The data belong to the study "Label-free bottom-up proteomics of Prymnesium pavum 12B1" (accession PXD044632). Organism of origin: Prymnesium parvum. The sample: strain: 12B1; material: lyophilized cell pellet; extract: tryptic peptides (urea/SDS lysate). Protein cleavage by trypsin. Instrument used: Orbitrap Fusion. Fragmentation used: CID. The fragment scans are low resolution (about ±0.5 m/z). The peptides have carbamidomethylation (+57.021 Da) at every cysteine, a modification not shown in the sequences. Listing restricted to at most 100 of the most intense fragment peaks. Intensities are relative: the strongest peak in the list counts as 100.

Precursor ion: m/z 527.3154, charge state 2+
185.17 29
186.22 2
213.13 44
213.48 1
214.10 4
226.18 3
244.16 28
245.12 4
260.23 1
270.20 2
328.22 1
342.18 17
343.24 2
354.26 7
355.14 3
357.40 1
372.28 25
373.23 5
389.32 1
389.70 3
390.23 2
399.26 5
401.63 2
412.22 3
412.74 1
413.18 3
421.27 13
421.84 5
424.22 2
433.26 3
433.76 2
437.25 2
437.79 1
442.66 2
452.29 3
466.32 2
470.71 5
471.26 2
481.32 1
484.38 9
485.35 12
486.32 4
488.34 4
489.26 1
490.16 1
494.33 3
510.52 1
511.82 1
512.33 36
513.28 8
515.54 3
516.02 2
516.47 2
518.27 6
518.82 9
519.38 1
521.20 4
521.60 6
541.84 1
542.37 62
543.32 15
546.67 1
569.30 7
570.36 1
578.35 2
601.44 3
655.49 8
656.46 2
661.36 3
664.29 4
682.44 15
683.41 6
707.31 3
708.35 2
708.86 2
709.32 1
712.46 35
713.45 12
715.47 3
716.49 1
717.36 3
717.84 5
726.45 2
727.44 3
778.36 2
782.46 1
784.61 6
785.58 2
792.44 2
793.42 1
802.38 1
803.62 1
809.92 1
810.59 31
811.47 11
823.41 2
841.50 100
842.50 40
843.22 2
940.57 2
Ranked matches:
1. LVEGLGLQPK, probability 99%
Modified residues: none | Chemical formula: C48H84N12O14 | Calculated monoisotopic mass: 1052.6230 Da | Error: -6.4 ppm | Share of listed intensity explained: 78% | Cleavages seen: 7 of 9 | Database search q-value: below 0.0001 | Taxon: Prymnesium parvum | Residues whose order the peaks leave open: L1-V2, P9-K10
Fragment ions:
244.16	y2
372.28	y3
485.35	y4
542.37	y5
655.49	y6
712.46	y7
841.50	y8
421.27	y8(2+)
213.13	b2
342.18	b3
399.26	b4
512.33	b5
569.30	b6
682.44	b7
810.59	b8
226.18	y2-H2O
354.26	y3-H2O
494.33	b5-H2O
185.17	a2
484.38	a5
373.23	y3+i
486.32	y4+i
513.28	b5+i
543.32	y5+i
570.36	b6+i
656.46	y6+i
683.41	b7+i
713.45	y7+i
811.47	b8+i
842.50	y8+i